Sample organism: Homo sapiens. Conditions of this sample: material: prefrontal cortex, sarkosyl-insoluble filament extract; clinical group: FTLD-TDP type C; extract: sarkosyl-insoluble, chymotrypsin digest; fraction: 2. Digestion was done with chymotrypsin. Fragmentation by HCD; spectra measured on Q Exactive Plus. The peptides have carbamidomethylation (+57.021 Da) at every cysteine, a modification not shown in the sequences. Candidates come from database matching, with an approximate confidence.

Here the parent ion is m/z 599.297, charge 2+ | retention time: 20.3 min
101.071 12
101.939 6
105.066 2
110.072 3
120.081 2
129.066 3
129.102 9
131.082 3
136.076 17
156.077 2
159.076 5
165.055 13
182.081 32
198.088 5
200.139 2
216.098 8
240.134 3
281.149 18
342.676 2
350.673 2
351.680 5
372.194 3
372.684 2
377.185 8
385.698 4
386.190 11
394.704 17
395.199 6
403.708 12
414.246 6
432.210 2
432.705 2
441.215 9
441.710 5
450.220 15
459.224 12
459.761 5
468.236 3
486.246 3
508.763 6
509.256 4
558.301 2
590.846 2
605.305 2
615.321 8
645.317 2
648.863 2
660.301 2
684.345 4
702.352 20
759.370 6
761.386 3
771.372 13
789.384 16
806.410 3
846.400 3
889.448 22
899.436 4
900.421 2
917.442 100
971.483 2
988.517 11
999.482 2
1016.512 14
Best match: ASVRSGGSSQVY
Probability correct: 0.99
PTMs: none | Calculated monoisotopic mass: 1196.5786 Da | Observed mass: 1196.579 Da
Annotation: 101.071 -> Imm-Q; 131.082 -> a2; 136.076 -> Imm-Y; 159.076 -> b2; 182.081 -> y1; 198.088 -> int(SQ-H2O); 216.098 -> int(SQ); 240.134 -> b3-H2O; 281.149 -> y2; 342.676 -> b8-H2O²⁺; 351.680 -> b8²⁺; 386.190 -> b9-H2O²⁺; 395.199 -> b9²⁺; 414.246 -> b4; 450.220 -> b10-H2O²⁺; 459.224 -> b10²⁺; 508.763 -> b11²⁺; 558.301 -> b6; 615.321 -> b7; 684.345 -> b8-H2O; 702.352 -> b8; 761.386 -> a9; 771.372 -> b9-H2O; 789.384 -> b9; 889.448 -> a10; 899.436 -> b10-H2O; 900.421 -> b10-NH3; 917.442 -> b10; 988.517 -> a11; 999.482 -> b11-NH3; 1016.512 -> b11